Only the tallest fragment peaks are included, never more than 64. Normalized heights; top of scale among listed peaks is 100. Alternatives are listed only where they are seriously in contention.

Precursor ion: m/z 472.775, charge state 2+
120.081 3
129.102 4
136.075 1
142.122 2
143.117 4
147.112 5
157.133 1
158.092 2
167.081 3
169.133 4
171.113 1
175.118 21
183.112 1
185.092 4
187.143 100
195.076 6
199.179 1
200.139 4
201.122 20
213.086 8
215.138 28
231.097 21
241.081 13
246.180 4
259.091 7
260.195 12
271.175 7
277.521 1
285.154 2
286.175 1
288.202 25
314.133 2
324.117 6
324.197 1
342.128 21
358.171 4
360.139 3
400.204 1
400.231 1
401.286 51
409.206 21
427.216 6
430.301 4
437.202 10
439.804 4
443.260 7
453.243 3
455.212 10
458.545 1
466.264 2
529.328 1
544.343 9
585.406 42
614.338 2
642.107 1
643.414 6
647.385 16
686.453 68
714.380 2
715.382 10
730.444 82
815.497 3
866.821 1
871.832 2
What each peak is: 158.092 -> y1-NH3, 175.118 -> y1, 187.143 -> int TL-CO, 215.138 -> int TL, 231.097 -> a2, 241.081 -> b2-H2O, 259.091 -> b2, 271.175 -> y2-NH3, 286.175 -> int TLA, 288.202 -> y2, 342.128 -> b3-H2O, 360.139 -> b3, 401.286 -> y3, 455.212 -> b4-H2O, 585.406 -> y5, 686.453 -> y6, 815.497 -> y7
Interpretation: EETLALLR, very high, 99%
Molecular formula: C41H73N11O14
Intensity explained: 58%
Cleavages seen: 6 of 7
Observed mass: 943.535 Da
Residues whose order the peaks leave open: L4-A5

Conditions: Taxon: Arabidopsis thaliana. Conditions of this sample: strain: Col-0; extract: anti-YFP co-immunoprecipitate. Protease: trypsin. The instrument used was Q Exactive. Peaks come from MaxQuant's processed lists, in which most multiply charged fragments are given as 1+.